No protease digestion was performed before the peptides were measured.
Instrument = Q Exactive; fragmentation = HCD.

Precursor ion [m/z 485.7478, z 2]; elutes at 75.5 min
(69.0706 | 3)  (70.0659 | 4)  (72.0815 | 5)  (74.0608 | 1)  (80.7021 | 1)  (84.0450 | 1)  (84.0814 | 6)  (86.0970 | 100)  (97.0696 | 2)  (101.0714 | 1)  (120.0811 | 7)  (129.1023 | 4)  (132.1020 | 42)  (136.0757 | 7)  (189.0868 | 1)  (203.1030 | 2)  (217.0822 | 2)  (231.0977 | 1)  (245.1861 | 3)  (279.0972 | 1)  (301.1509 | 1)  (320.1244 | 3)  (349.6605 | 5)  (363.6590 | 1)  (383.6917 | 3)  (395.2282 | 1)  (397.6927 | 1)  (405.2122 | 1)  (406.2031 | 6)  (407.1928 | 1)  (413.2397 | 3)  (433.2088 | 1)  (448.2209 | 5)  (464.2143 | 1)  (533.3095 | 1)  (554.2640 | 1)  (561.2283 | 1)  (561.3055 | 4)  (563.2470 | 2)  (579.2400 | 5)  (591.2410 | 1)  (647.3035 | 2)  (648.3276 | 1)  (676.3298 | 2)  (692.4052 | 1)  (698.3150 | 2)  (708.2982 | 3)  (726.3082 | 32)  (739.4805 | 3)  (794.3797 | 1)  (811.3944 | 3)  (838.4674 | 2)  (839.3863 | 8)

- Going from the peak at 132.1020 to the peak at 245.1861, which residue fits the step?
  Difference 113.0841, in line with leucine or isoleucine (L/I) (residue mass 113.0841).

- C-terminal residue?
  It is leucine or isoleucine (L/I).

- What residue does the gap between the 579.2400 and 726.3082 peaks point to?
  Gap: 147.0682 | Match: phenylalanine (F) | Residue mass: 147.0684

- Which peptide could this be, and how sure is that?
  * YDKGDFIL (0.99)

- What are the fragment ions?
  - Imm-K-NH3, 84.0814
- Imm-L/I, 86.0970
- Imm-F, 120.0811
- y1, 132.1020
- Imm-Y, 136.0757
- y2, 245.1861
- b2, 279.0972
- int. DKG, 301.1509
- int. GDF, 320.1244
- b6^2, 363.6590
- b3, 407.1928
- int. GDFI, 433.2088
- int. KGDF, 448.2209
- b4, 464.2143
- b5-H2O, 561.2283
- b5, 579.2400
- y6, 692.4052
- a6, 698.3150
- b6-H2O, 708.2982
- b6, 726.3082
- a7, 811.3944
- b7, 839.3863